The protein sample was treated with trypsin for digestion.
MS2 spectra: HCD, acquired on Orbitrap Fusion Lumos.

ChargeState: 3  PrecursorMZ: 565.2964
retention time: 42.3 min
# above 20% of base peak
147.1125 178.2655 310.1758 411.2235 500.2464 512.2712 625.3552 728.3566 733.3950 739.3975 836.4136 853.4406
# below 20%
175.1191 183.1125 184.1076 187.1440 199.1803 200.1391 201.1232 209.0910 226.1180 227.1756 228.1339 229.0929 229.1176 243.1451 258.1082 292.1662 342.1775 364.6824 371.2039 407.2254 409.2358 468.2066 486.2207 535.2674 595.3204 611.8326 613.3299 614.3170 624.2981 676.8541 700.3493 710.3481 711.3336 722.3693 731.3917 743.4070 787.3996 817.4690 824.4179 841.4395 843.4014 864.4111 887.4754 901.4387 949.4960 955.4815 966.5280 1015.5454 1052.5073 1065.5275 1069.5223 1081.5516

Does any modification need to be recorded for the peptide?
No, none to report.

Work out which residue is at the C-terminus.
Lysine [K].

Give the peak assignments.
y1: 147.1125
int. IN-CO: 200.1391
int. LD-CO: 201.1232
b2-NH3: 226.1180
int. IN: 228.1339
int. NN: 229.0929
int. LD: 229.1176
b2: 243.1451
int. QE: 258.1082
y2-H2O: 292.1662
y2: 310.1758
int. INN: 342.1775
b6²⁺: 364.6824
b3: 371.2039
y3: 411.2235
int. QELD: 486.2207
b4: 500.2464
y4: 512.2712
b9²⁺: 535.2674
b5-H2O: 595.3204
b5: 613.3299
y5: 625.3552
b6-H2O: 710.3481
b6-NH3: 711.3336
y6-NH3: 722.3693
b6: 728.3566
y6: 739.3975
b7-NH3: 824.4179
y7-NH3: 836.4136
b7: 841.4395
y7: 853.4406
y8-NH3: 949.4960
b8: 955.4815
y8: 966.5280
b9-NH3: 1052.5073
b9: 1069.5223
y9: 1081.5516

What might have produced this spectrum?
* NKQELDINNITTYK (0.99)

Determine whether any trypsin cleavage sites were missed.
1 found, after K2.

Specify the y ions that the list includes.
y1, y2, y3, y4, y5, y6, y7, y8 and y9.